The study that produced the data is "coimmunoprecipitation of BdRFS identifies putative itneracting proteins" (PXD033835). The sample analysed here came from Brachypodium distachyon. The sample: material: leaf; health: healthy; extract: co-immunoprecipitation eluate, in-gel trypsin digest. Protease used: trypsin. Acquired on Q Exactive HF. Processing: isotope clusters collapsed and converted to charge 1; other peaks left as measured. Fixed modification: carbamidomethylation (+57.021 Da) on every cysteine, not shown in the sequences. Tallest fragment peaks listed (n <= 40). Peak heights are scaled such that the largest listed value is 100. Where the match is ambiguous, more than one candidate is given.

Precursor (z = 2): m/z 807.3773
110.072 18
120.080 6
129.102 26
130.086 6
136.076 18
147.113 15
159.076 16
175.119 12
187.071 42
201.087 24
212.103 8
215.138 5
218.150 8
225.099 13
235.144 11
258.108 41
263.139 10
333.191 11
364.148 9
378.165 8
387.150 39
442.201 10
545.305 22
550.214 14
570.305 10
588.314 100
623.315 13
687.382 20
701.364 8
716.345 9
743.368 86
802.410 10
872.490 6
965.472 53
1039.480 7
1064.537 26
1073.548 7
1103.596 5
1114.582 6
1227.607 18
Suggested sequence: DAAEYVYDVPGTWK, 0.99
Mods: none
Calculated monoisotopic mass: 1612.7409 Da
Share of listed intensity explained: 68%
Bonds covered: 10 of 13
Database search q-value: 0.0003
From protein: PsbP C-terminal domain-containing protein (LOC100843794, I1I8E7)
Location: 98-111
Species: Brachypodium distachyon
Fragment matches:
588.314  y5
965.472  y8
187.071  b2
258.108  b3
387.150  b4
1064.537  y9
129.102  y1-H2O
201.087  int. AE
687.382  y6
1227.607  y10
136.076  imm. Y
159.076  a2
147.113  y1
550.214  b5
333.191  y2
235.144  int. YV-CO
263.139  int. YV
802.410  y7
570.305  y5-H2O
364.148  int. AEY
378.165  int. VYD
130.086  y1-NH3